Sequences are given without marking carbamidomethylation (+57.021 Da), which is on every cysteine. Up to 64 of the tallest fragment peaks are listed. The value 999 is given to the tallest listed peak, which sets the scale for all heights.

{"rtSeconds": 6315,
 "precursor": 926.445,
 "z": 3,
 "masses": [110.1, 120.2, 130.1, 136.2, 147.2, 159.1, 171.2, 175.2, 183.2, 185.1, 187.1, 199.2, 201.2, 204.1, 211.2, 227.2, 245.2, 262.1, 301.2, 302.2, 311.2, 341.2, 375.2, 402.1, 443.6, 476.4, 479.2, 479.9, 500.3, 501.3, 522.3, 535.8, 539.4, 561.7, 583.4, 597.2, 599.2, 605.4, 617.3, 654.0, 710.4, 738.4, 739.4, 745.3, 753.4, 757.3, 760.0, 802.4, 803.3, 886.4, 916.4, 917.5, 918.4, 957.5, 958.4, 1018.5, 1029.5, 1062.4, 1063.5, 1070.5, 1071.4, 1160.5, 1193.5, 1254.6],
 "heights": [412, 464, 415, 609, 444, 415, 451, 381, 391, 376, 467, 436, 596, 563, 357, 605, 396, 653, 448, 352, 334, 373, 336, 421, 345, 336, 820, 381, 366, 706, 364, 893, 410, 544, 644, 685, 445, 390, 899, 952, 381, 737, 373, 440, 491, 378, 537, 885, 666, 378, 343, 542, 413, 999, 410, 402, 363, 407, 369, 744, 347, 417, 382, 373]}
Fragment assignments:
957.5 b9
617.3 y5
535.8 b10^2
802.4 b15^2
479.2 b9^2
1070.5 b10
136.2 immonium Y
201.2 b2
204.1 y2
147.2 y1
110.1 immonium H
958.4 b9 13C
1062.4 y9
886.4 b8
757.3 b7
1254.6 b12
1071.4 b10 13C
Candidate peptides: {"AEDRDAVEALLAQYGLADCVHYLGQ": "high, 99%"}
Modified residues: only the fixed ones | Molecular formula: C120H185N33O41S | Theoretical neutral mass: 2776.3126 Da | Matched intensity: 32% | Backbone bonds with an ion: 11 of 24 | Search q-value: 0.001 | Peptide ends: one end was not made by the enzyme | Residues whose order the peaks leave open: A1-E2, D3-V7, L11-A12, Q13-G15, A17-V20, H21-L23

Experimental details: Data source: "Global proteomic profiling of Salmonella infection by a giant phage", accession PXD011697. Conditions of this sample: organism: Salmonella enterica serovar Typhimurium; material: cells; medium: M9CA medium with glucose. Digestion of the proteins employed trypsin. Which instrument? Orbitrap Fusion Lumos. Expect fragment mass errors of up to 0.5 m/z.